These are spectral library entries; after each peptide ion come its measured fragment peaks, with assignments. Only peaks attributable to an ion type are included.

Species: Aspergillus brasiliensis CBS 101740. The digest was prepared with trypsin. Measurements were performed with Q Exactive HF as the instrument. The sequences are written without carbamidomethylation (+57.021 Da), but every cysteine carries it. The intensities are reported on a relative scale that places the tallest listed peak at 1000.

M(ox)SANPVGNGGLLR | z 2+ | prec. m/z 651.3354
1154.6261 : 47 "y12"
1067.5903 : 122 "y11"
996.5542 : 317 "y10"
979.5196 : 27 "y10-NH3"
882.5126 : 1000 "y9"
865.4787 : 47 "y9-NH3"
785.4598 : 113 "y8"
686.3926 : 398 "y7"
669.3712 : 28 "y7-NH3"
629.3720 : 49 "y6"
515.3291 : 70 "y5"
441.7594 : 96 "y9++"
420.1523 : 160 "b4"
402.1454 : 41 "b4-H2O"
392.1589 : 32 "a4"
356.1540 : 52 "b4-CH4SO"
306.1111 : 201 "b3"
288.0998 : 61 "b3-H2O"
273.1190 : 34 "SAN internal"
242.1130 : 49 "b3-CH4SO"
235.0740 : 449 "b2"
217.0634 : 70 "b2-H2O"
207.0789 : 89 "a2"
197.1265 : 29 "PV internal"
175.1190 : 115 "y1"
171.0757 : 42 "b2-CH4SO"
169.1326 : 77 "PV-CO internal"
Probability: 0.99

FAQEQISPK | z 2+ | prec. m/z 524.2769
900.4734 : 155 "y8"
829.4355 : 167 "y7"
812.4126 : 163 "y7-NH3"
701.3807 : 145 "y6"
406.2207 : 97 "y7-H2O++"
331.1966 : 302 "y3"
258.1070 : 115 "QE internal"
244.1664 : 238 "y2"
219.1138 : 142 "b2"
191.1176 : 285 "a2"
147.1126 : 339 "y1"
130.0860 : 212 "y1-NH3"
129.1020 : 445 "y1-H2O"
120.0808 : 1000 "Imm-F"
101.0711 : 204 "Imm-Q"
86.0969 : 323 "Imm-L/I"
84.0812 : 242 "Imm-K-NH3"
84.0449 : 95 "Imm-E-H2O"
Probability: 0.99